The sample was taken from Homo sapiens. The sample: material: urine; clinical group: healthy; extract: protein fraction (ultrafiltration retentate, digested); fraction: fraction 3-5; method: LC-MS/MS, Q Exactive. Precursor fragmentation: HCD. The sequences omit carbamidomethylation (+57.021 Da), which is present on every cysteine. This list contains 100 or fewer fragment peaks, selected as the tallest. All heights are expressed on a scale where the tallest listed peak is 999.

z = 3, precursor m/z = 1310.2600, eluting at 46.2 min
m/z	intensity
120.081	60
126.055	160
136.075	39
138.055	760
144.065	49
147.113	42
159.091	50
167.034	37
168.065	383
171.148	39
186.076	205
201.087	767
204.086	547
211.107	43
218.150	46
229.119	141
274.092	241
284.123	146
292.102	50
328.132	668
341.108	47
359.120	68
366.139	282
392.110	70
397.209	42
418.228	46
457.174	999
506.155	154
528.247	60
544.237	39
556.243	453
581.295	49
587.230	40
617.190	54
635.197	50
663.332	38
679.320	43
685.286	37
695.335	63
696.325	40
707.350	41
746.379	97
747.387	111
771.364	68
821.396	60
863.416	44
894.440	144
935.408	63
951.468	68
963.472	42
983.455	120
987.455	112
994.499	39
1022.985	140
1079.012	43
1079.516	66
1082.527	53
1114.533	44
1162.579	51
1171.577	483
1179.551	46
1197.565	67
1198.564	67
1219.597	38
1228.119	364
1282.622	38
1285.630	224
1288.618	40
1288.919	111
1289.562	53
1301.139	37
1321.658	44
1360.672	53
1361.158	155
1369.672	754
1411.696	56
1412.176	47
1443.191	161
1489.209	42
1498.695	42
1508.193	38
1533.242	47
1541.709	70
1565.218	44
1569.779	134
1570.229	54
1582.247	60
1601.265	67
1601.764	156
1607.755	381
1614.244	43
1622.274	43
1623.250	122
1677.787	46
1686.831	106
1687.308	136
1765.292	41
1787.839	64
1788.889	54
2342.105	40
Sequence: CIAEVENDEMPADLPSLAADFVESKDVCKNYAEAK, very likely
Mass error: -6.9 ppm; Share of listed intensity explained: 30%; Backbone bonds with an ion: 19 of 34; Protein match: Albumin (ALB, P02768); Precursor neutral mass: 3927.758 Da
Peak assignments:
  120.081 imm(F)
  136.075 imm(Y)
  147.113 y1
  218.150 y2
  284.123 internal PAD
  341.108 internal END-H2O
  359.120 internal END
  397.209 internal PADL
  418.228 y4
  581.295 y5
  663.332 y11^2
  695.335 y6
  771.364 y13^2
  894.440 y15^2
  983.455 y8
  987.455 y17^2
  1022.985 y18^2
  1079.516 y19^2
  1082.527 y9
  1114.533 y20-NH3^2
  1162.579 y21-H2O^2
  1171.577 y21^2
  1179.551 y10-H2O
  1197.565 y10
  1198.564 y10 isotope
  1219.597 y22-NH3^2
  1228.119 y22^2
  1285.630 y23^2
  1360.672 y25-H2O^2
  1361.158 y25-NH3^2
  1369.672 y25^2
  1541.709 y13
  1614.244 y29^2
  1787.839 y15
  2342.105 y21